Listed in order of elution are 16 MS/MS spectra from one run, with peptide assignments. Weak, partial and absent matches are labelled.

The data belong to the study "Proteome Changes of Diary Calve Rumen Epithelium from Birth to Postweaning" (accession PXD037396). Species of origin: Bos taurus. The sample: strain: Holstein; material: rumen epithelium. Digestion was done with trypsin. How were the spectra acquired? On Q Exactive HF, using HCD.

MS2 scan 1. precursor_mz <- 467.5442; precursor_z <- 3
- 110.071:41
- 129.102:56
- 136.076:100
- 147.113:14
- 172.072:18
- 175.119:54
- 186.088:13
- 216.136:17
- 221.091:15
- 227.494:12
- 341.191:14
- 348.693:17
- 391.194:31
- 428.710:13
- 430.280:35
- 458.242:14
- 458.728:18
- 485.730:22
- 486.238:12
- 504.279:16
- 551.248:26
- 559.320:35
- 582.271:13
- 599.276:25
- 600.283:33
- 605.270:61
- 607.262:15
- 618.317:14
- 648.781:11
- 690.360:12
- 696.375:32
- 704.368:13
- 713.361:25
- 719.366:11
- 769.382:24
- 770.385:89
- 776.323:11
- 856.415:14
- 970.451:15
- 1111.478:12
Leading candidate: NGQMNC[+57.0215]HEGVVR (near certain, 99%)
Modifications: carbamidomethylation on C6; Molecular formula: C54H89N21O19S2; Matched intensity: 32%; Backbone bonds with an ion: 8 of 11
Interpreted peaks: 175.12 is y1, 430.28 is y4, 559.32 is y5, 696.38 is y6, 348.69 is y6^2, 856.42 is y7, 428.71 is y7^2, 970.45 is y8, 485.73 is y8^2, 551.25 is y9^2, 172.07 is b2, 110.07 is Imm-H

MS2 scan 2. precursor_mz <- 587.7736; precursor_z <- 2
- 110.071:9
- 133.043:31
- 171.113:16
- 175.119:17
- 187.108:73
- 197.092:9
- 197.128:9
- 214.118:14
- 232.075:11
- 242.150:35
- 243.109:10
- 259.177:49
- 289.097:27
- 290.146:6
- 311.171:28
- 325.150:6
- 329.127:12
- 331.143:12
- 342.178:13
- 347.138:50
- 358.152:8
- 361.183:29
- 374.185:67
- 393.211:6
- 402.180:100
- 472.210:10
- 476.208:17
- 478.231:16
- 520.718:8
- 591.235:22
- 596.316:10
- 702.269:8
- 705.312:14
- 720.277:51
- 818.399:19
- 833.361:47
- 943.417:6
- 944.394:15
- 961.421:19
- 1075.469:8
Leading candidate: VNQLEDDGER (near certain, 99%)
Modifications: none; Molecular formula: C46H75N15O21; Matched intensity: 32%; Backbone bonds with an ion: 8 of 9
Interpreted peaks: 175.12 is y1, 361.18 is y3, 476.21 is y4, 591.24 is y5, 720.28 is y6, 833.36 is y7, 961.42 is y8, 1075.47 is y9, 214.12 is b2, 342.18 is b3, 702.27 is y6-H2O, 943.42 is y8-H2O, 944.39 is y8-NH3, 472.21 is y8-H2O^2, 197.09 is b2-NH3, 325.15 is b3-NH3

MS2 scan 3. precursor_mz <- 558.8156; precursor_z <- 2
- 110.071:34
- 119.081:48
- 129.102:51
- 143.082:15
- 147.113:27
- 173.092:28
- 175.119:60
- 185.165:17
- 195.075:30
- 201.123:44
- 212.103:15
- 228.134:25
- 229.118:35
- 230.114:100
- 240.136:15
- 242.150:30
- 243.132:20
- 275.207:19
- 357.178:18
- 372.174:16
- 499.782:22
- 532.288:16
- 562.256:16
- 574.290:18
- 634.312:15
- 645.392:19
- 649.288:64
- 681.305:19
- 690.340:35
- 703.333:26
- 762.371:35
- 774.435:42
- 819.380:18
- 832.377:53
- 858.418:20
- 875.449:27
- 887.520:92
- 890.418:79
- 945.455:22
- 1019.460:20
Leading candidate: TQLEELQKK (near certain, 99%)
Modifications: none; Molecular formula: C48H85N13O17; Matched intensity: 31%; Backbone bonds with an ion: 5 of 8
Interpreted peaks: 147.11 is y1, 275.21 is y2, 645.39 is y5, 774.44 is y6, 887.52 is y7, 230.11 is b2, 129.10 is y1-H2O, 499.78 is y8-NH3^2, 212.10 is b2-H2O, 372.17 is internal LEE
Probable second peptide in the scan: VEAESGELER (2+, m/z 559.77): 175.12 is y1, 229.12 is b2, 690.34 is y6, 819.38 is y7, 890.42 is y8, 1019.46 is y9

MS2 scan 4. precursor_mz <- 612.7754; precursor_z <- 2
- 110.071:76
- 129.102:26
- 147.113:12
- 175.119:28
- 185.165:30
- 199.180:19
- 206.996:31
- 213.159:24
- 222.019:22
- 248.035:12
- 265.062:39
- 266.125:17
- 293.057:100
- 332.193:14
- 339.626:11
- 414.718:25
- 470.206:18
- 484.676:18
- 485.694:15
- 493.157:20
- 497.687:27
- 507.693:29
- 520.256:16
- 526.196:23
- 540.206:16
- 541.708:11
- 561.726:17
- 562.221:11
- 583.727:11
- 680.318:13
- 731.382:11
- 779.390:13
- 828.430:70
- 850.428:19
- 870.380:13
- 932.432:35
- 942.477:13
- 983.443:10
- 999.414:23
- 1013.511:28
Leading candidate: ADGMAVDTTSTR (very likely, 90%)
Modifications: none; Molecular formula: C47H81N15O21S; Matched intensity: 8%; Backbone bonds with an ion: 4 of 11
Interpreted peaks: 175.12 is y1, 680.32 is y6, 779.39 is y7, 850.43 is y8
Probable second peptide in the scan: VLANPGNSQVAR (2+, m/z 613.33): 213.16 is b2, 731.38 is y7, 828.43 is y8, 942.48 is y9, 1013.51 is y10

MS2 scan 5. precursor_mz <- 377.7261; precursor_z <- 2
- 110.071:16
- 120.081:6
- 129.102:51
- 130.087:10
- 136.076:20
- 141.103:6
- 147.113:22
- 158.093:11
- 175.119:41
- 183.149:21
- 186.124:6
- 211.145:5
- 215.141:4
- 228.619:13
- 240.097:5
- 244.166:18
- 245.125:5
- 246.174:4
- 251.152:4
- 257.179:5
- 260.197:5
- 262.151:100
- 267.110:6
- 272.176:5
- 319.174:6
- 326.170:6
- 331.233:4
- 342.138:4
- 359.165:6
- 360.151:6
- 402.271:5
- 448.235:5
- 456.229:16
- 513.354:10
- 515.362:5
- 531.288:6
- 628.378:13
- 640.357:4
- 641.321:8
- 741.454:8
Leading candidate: [-17.0265]-QQIAALK (very likely, 90%)
Modifications: cyclisation to pyroglutamate on the N-terminus; Molecular formula: C34H59N9O10; Matched intensity: 20%; Backbone bonds with an ion: 5 of 6
Interpreted peaks: 147.11 is y1, 260.20 is y2, 331.23 is y3, 402.27 is y4, 240.10 is b2, 129.10 is y1-H2O, 130.09 is y1-NH3

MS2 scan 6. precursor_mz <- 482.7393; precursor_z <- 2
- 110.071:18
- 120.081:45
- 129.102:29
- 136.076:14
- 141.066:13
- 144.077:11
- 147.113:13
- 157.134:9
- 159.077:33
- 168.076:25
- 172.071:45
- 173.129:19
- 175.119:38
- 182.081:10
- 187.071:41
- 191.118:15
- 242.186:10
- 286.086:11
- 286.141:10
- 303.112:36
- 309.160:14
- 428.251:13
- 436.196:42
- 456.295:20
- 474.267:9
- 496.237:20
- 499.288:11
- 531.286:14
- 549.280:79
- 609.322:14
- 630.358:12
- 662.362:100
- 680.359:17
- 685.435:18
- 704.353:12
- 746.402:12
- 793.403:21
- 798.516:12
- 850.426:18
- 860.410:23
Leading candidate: NGMLIC[+57.0215]TR (near certain, 99%)
Modifications: carbamidomethylation on C6; Molecular formula: C38H69N13O12S2; Matched intensity: 43%; Backbone bonds with an ion: 6 of 7
Interpreted peaks: 175.12 is y1, 436.20 is y3, 549.28 is y4, 662.36 is y5, 793.40 is y6, 850.43 is y7, 172.07 is b2, 303.11 is b3, 286.09 is b3-NH3, 144.08 is a2

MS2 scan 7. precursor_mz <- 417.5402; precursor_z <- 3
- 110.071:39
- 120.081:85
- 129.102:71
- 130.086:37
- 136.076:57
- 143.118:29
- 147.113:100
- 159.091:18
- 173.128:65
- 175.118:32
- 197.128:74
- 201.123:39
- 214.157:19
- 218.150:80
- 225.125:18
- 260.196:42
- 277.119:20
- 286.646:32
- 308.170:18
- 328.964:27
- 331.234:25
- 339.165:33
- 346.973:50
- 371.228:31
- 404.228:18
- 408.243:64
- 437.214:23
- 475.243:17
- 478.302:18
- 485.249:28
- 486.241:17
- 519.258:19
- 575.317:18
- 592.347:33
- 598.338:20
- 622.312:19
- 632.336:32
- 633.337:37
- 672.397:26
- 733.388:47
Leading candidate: GIHEYDFEIK (very likely, 90%)
Modifications: none; Molecular formula: C58H83N13O18; Matched intensity: 36%; Backbone bonds with an ion: 4 of 9
Interpreted peaks: 147.11 is y1, 260.20 is y2, 308.17 is b3, 437.21 is b4, 129.10 is y1-H2O, 130.09 is y1-NH3, 371.23 is y3-H2O, 143.12 is a2, 110.07 is Imm-H, 120.08 is Imm-F, 136.08 is Imm-Y

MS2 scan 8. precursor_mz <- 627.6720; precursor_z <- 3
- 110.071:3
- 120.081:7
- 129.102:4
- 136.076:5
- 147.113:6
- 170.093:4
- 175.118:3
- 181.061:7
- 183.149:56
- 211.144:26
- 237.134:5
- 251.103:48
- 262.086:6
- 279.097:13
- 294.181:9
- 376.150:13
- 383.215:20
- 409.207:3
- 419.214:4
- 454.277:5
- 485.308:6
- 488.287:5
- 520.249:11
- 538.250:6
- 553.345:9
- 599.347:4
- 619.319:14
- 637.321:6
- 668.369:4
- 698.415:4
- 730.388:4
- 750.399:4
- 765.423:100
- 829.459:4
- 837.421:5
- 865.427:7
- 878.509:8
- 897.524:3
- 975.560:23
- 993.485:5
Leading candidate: KGQHLSDAFAQVNPLQK (very likely, 90%)
Modifications: none; Molecular formula: C83H133N25O25; Matched intensity: 9%; Backbone bonds with an ion: 5 of 16
Interpreted peaks: 147.11 is y1, 485.31 is y4, 599.35 is y5, 698.42 is y6, 837.42 is b8, 419.21 is b8^2, 129.10 is y1-H2O, 110.07 is Imm-H, 120.08 is Imm-F
Probable second peptide in the scan: DYPLPDVAHVK (2+, m/z 627.33): 279.10 is b2, 376.15 is b3, 454.28 is y4, 553.35 is y5, 668.37 is y6, 765.42 is y7, 878.51 is y8, 975.56 is y9

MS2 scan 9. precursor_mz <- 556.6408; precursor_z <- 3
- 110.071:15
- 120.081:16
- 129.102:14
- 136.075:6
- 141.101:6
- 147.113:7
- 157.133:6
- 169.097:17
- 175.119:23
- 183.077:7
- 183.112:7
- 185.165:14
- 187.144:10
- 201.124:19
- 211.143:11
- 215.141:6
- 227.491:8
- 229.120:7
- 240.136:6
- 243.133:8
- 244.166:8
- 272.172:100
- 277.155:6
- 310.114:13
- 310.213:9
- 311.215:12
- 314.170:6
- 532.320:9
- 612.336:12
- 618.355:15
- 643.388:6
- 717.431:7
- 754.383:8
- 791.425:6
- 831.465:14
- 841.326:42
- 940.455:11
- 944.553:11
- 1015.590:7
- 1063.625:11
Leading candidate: [+42.0106]-SAFEKPQIISHIQK (toss-up, 60%)
Interpreted peaks: 147.11 is y1, 612.34 is y5, 1063.63 is y9, 532.32 is y9^2, 129.10 is y1-H2O, 183.08 is b2-H2O, 110.07 is Imm-H, 120.08 is Imm-F

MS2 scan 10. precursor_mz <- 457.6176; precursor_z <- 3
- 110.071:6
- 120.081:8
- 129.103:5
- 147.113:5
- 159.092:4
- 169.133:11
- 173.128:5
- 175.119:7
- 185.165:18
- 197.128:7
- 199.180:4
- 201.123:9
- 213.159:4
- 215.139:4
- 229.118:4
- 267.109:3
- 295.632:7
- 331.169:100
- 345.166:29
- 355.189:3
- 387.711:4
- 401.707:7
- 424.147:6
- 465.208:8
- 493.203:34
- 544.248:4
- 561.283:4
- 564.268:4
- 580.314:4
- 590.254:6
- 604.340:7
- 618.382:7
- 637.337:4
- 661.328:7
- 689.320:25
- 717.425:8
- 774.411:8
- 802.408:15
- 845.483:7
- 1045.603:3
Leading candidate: VIISLQLTAEKR (very likely, 90%)
Modifications: none; Molecular formula: C61H111N17O18; Matched intensity: 13%; Backbone bonds with an ion: 6 of 11
Interpreted peaks: 175.12 is y1, 604.34 is y5, 717.43 is y6, 845.48 is y7, 1045.60 is y9, 213.16 is b2, 185.17 is a2

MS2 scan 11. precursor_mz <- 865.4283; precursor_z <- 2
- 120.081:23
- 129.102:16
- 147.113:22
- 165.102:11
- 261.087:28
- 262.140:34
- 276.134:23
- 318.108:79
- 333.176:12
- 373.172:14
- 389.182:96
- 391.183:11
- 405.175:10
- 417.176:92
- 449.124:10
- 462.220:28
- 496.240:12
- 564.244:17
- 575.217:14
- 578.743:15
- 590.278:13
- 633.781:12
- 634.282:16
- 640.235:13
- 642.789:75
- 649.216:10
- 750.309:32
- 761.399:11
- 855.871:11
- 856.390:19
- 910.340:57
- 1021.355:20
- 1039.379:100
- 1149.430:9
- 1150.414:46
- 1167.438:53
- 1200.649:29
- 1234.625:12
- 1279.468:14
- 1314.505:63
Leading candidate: YRDVQVLC[+57.0215]SLYGEK (very likely, 90%)
Modifications: carbamidomethylation on C8; Molecular formula: C76H120N20O24S; Matched intensity: 9%; Backbone bonds with an ion: 5 of 13
Interpreted peaks: 147.11 is y1, 333.18 is y3, 496.24 is y4, 856.39 is y7, 761.40 is b6, 1234.63 is b10, 129.10 is y1-H2O

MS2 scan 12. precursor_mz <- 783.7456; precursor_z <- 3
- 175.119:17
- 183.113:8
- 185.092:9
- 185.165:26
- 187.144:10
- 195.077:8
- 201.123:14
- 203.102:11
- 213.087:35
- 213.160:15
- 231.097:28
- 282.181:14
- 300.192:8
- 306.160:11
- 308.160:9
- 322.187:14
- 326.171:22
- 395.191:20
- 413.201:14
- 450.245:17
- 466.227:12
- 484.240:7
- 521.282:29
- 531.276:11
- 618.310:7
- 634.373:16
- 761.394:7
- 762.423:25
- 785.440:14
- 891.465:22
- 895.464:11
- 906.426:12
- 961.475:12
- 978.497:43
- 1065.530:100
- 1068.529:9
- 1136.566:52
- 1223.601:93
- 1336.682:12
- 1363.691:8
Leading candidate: QVIHPNQIAVVQEQFSPSAEK (toss-up, 60%)
Interpreted peaks: 531.28 is y5, 618.31 is y6

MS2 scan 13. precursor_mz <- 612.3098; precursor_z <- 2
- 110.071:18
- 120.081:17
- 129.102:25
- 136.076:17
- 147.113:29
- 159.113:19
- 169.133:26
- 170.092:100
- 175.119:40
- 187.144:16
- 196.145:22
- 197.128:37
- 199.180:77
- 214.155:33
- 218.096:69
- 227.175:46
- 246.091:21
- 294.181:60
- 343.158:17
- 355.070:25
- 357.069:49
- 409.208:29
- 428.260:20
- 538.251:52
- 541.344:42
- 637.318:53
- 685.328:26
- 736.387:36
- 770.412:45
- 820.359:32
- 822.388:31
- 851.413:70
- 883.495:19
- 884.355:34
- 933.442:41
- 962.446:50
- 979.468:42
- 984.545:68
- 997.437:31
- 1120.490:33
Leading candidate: LLLSDM[+15.9949]WSSR (very likely, 90%)
Modifications: oxidation on M6; Molecular formula: C53H86N14O17S; Matched intensity: 20%; Backbone bonds with an ion: 3 of 9
Interpreted peaks: 175.12 is y1, 884.36 is y7, 997.44 is y8, 227.18 is b2, 820.36 is y7-CH4SO, 933.44 is y8-CH4SO, 199.18 is a2
Probable second peptide in the scan: NMQDVVEDFK (2+, m/z 612.78): 147.11 is y1, 246.09 is b2, 294.18 is y2, 409.21 is y3, 538.25 is y4, 637.32 is y5, 736.39 is y6, 851.41 is y7, 979.47 is y8

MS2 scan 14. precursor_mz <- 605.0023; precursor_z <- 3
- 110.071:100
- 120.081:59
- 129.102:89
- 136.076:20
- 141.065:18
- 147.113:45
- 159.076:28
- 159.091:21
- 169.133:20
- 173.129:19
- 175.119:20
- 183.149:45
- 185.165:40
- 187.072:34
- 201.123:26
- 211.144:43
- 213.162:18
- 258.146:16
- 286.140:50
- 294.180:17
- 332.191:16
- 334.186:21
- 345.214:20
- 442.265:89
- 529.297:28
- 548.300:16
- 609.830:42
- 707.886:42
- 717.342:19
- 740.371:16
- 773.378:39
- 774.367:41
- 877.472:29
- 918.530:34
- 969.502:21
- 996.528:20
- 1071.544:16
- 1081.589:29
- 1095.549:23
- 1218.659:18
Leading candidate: ADVIPVHYYLISPPTK (near certain, 99%)
Modifications: none; Molecular formula: C87H133N19O23; Matched intensity: 69%; Backbone bonds with an ion: 10 of 15
Interpreted peaks: 147.11 is y1, 345.21 is y3, 442.27 is y4, 529.30 is y5, 918.53 is y8, 1081.59 is y9, 1218.66 is y10, 609.83 is y10^2, 707.89 is y12^2, 187.07 is b2, 286.14 is b3, 129.10 is y1-H2O, 159.08 is a2, 258.15 is a3, 173.13 is internal IS-CO, 183.15 is internal IP-CO, 185.17 is internal VI-CO, 201.12 is internal IS, 211.14 is internal IP, 213.16 is internal VI, 334.19 is internal PVH, 110.07 is Imm-H, 136.08 is Imm-Y

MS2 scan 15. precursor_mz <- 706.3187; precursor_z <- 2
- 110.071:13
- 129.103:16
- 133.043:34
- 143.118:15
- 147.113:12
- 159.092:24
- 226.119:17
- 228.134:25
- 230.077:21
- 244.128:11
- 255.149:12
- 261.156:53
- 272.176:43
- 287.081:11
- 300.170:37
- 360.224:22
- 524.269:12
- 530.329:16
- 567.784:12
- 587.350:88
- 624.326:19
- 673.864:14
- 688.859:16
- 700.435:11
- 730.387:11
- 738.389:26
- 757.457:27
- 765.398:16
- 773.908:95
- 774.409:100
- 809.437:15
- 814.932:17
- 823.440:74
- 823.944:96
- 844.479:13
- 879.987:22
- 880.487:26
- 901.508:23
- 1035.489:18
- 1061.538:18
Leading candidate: DNFPNFLGAC[+57.0215]EK (very likely, 90%)
Modifications: carbamidomethylation on C10; Molecular formula: C62H90N16O20S; Matched intensity: 9%; Backbone bonds with an ion: 3 of 11
Interpreted peaks: 147.11 is y1, 1035.49 is y9, 230.08 is b2, 129.10 is y1-H2O, 133.04 is Imm-C(cam)
Probable second peptide in the scan: WLLSHTEQRPQVAVIC[+57.0215]GSGLGGLVNK (4+, m/z 705.63): 261.16 is y2, 300.17 is b2, 360.22 is y3, 530.33 is y5, 587.35 is y6, 700.44 is y7, 738.39 is b6, 757.46 is y8, 901.51 is y10, 1061.54 is y11

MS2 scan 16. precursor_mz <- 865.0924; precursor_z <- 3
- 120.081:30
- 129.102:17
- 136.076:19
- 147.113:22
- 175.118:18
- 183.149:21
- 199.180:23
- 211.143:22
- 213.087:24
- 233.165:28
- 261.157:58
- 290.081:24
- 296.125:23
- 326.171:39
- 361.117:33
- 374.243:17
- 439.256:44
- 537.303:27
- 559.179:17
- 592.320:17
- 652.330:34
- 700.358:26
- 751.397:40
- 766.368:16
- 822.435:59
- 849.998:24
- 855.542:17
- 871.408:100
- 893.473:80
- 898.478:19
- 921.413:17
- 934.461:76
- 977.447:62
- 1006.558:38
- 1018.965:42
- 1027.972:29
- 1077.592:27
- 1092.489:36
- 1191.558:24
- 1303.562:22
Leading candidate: FLTHTQGLLGTFNNDPADDFTLR (very likely, 90%)
Modifications: none; Molecular formula: C116H173N31O37; Matched intensity: 22%; Backbone bonds with an ion: 6 of 22
Interpreted peaks: 175.12 is y1, 326.17 is y5^2, 766.37 is y6, 934.46 is y8, 261.16 is b2, 898.48 is b8, 233.17 is a2, 120.08 is Imm-F